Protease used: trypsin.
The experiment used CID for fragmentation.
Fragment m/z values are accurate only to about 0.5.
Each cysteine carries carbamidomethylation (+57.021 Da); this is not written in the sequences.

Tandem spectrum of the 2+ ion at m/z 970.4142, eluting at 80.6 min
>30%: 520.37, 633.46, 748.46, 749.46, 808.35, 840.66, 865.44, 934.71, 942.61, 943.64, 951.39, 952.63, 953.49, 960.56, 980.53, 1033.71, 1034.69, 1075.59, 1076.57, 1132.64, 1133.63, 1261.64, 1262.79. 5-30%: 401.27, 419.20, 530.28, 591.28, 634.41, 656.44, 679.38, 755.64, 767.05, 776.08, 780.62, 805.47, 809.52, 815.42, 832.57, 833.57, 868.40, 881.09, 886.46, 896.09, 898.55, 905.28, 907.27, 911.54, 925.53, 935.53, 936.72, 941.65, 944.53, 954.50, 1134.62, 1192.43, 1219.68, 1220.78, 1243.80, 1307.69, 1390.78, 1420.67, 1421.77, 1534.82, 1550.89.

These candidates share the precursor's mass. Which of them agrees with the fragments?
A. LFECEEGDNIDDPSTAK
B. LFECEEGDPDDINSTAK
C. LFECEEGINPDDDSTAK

The answer is LFECEEGDPDDINSTAK, option B. The counts of b and y ions that match are 13 for A, 19 for B and 11 for C.

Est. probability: 0.99
Fragment annotation: 520.37 = y5, 633.46 = y6, 634.41 = y6 iso1, 679.38 = b5, 748.46 = y7, 749.46 = y7 iso1, 767.05 = y14-H2O 2+, 776.08 = y14 2+, 808.35 = b6, 809.52 = b6 iso1, 840.66 = y15 2+, 865.44 = b7, 960.56 = y9, 980.53 = b8, 1075.59 = y10, 1076.57 = y10 iso1, 1132.64 = y11, 1133.63 = y11 iso1, 1192.43 = b10, 1261.64 = y12, 1262.79 = y12 iso1, 1307.69 = b11, 1390.78 = y13, 1420.67 = b12, 1421.77 = b12 iso1, 1534.82 = b13